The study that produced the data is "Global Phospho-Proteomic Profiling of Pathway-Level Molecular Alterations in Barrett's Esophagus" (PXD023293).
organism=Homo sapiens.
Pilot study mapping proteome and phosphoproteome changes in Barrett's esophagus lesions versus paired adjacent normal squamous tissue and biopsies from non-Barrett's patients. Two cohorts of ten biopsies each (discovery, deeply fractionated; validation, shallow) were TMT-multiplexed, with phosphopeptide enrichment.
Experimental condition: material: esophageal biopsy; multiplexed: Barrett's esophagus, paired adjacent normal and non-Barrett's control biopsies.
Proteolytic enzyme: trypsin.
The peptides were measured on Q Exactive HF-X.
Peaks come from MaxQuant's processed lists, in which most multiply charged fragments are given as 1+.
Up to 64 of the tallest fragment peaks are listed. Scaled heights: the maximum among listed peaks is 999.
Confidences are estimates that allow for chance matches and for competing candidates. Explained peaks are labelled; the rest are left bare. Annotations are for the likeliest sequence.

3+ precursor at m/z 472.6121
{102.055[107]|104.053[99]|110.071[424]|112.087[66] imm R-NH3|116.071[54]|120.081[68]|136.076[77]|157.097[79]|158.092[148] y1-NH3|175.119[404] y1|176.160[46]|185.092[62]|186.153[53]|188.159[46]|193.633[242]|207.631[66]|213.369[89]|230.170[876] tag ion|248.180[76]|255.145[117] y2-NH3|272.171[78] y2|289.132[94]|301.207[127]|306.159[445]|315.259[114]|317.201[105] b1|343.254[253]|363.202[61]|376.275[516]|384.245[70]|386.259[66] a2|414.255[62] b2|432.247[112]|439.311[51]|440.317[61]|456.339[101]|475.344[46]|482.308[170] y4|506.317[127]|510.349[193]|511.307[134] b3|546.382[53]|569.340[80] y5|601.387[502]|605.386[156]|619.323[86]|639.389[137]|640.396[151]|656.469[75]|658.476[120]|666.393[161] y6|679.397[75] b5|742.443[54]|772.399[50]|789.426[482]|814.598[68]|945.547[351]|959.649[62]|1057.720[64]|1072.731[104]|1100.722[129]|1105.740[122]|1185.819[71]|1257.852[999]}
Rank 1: (tmt)-SPPPAAPSPLPR
Estimated probability: 0.99
Modified residues: a TMT 6/10/11-plex tag on the N-terminus
Molecular formula: C62[13C]4H107N16[15N]O17
Theoretical neutral mass: 1414.8135 Da
Error: +0.7 ppm
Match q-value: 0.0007
Protein match: B-cell linker protein (BLNK, Q8WV28)
Location: 236-247
Species: Homo sapiens
Precursor neutral mass: 1414.814 Da
Order not fixed by the main ion series: P4-A5, P9-L10